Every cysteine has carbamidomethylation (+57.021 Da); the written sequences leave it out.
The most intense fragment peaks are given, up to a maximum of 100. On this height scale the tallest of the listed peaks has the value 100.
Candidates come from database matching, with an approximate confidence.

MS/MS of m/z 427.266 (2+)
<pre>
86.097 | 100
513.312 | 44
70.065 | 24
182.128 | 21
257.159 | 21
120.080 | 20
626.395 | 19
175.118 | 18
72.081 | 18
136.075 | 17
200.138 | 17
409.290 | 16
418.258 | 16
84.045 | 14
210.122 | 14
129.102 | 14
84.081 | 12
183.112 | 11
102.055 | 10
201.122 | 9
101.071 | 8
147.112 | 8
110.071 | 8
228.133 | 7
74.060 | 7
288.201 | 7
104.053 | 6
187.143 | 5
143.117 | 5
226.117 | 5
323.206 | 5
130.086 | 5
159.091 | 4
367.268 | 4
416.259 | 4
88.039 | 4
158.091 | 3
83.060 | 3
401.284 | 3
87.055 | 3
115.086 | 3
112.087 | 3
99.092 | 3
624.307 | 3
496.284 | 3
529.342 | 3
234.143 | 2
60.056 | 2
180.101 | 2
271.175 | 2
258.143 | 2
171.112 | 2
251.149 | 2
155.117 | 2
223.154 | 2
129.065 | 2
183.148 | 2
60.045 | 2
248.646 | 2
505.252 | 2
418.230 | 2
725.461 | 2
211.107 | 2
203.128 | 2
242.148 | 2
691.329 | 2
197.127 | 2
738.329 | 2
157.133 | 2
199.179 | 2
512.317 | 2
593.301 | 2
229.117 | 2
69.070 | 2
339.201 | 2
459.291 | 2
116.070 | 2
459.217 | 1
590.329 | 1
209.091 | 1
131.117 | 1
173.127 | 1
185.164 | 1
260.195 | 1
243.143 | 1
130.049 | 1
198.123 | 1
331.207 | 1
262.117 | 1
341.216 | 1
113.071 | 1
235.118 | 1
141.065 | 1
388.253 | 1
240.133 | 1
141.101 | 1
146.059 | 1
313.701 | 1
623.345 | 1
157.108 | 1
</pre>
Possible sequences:
  QVLPQLR - 99%
Mods: none
Chemical formula: C38H68N12O10
Explained intensity: 57%
Source protein: Copine-3 (CPNE1, A0A671YCU1)
Organism: Sparus aurata
Precursor neutral mass: 852.517 Da
Ion assignments: 175.12 (y1), 288.20 (y2), 416.26 (y3), 513.31 (y4), 257.16 (y4^2), 626.40 (y5), 313.70 (y5^2), 725.46 (y6), 228.13 (b2), 341.22 (b3), 157.11 (y1-H2O), 158.09 (y1-NH3), 271.18 (y2-NH3), 496.28 (y4-NH3), 248.65 (y4-NH3^2), 210.12 (b2-H2O), 211.11 (b2-NH3), 323.21 (b3-H2O), 101.07 (a1), 200.14 (a2), 418.26 (prec-H2O^2), 198.12 (PQ-CO internal), 226.12 (PQ internal), 242.15 (QL internal), 339.20 (LPQ internal), 70.07 (immonium P), 72.08 (immonium V), 84.05 (immonium Q-NH3), 86.10 (immonium L/I), 112.09 (immonium R-NH3)

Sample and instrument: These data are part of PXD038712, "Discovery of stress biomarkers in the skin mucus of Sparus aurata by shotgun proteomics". Organism(s): Sparus aurata. Enzyme used for proteolysis: trypsin. Mass spectrometer: Q Exactive.